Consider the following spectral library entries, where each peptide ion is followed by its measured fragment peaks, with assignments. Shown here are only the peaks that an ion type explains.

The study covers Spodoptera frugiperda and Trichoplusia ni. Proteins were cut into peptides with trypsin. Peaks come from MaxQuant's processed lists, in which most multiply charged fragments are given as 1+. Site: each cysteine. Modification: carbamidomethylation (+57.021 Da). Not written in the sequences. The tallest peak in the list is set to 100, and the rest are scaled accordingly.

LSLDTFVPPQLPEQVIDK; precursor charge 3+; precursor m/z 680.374
120.081 11 imm(F)
147.113 3 y(1)
173.128 4 a(2)
183.149 13 int(LP-CO)
201.123 10 b(2)
211.144 4 int(LP)
226.119 9 int(PQ)
227.103 3 int(PE)
249.124 4 int(TF)
262.140 9 y(2)
323.172 28 int(PPQ)
348.191 3 int(TFV)
355.163 12 int(PEQ)
375.227 3 y(3)
429.234 3 b(4)
436.256 16 int(PPQL)
454.230 13 int(PEQV)
463.222 9 int(DTFV)
567.314 4 int(PEQVI)
602.348 4 y(5)
659.344 3 b(6)-H2O
677.354 3 b(6)
682.340 5 int(PEQVID)
731.401 4 y(6)
776.426 11 b(7)
828.446 89 y(7)
941.533 14 y(8)
1052.561 3 y(9)-NH3
1166.643 17 y(10)
1263.693 100 y(11)
Estimated probability: 0.99

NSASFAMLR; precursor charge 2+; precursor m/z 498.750
120.081 5 imm(F)
131.082 3 int(SA-CO)
159.077 4 int(SA)
174.088 22 a(2)
175.119 10 y(1)
184.072 5 b(2)-H2O
185.056 3 b(2)-NH3
202.083 28 b(2)
228.099 4 int(SAS-H2O)
246.109 1 int(SAS)
255.109 8 b(3)-H2O
256.092 8 b(3)-NH3
271.176 4 y(2)-NH3
273.119 11 b(3)
288.203 4 y(2)
306.144 4 int(ASF)
342.141 2 b(4)-H2O
343.126 3 b(4)-NH3
402.217 3 y(3)-NH3
419.243 13 y(3)
432.724 2 y(8)-H2O^2
490.281 42 y(4)
637.350 39 y(5)
707.355 2 y(6)-NH3
724.382 100 y(6)
795.419 79 y(7)
864.436 4 y(8)-H2O
882.452 17 y(8)
Estimated probability: 0.99

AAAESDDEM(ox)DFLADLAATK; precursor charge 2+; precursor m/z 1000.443
143.081 45 b(2)
147.112 19 y(1)
201.088 27 int(AE)
214.119 87 b(3)
248.159 27 y(2)
319.197 41 y(3)
390.232 27 y(4)
503.319 35 y(5)
618.344 81 y(6)
689.380 100 y(7)
802.465 72 y(8)
949.535 27 y(9)
Estimated probability: 0.99

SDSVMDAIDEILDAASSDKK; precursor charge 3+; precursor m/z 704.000
147.113 4 y(1)
175.071 21 a(2)
185.128 4 int(AI)
187.072 5 int(DA)
187.108 4 y(3)-NH3^2
203.067 50 b(2)
245.078 7 int(DE)
247.075 17 int(MD)
272.088 44 b(3)-H2O
275.207 17 y(2)
290.099 33 b(3)
300.155 5 int(DAI)
318.112 41 int(MDA)
358.161 9 int(IDE)
371.157 27 b(4)-H2O
389.170 6 b(4)
431.196 6 int(MDAI)
477.263 5 y(4)
564.304 18 y(5)
635.335 20 y(6)
706.380 35 y(7)
795.903 16 y(15)^2
821.398 59 y(8)
861.424 28 y(16)^2
934.487 89 y(9)
1047.571 32 y(10)
1159.607 5 y(11)-NH3
1176.617 39 y(11)
1291.643 100 y(12)
1404.721 24 y(13)
1475.759 5 y(14)
Estimated probability: 0.99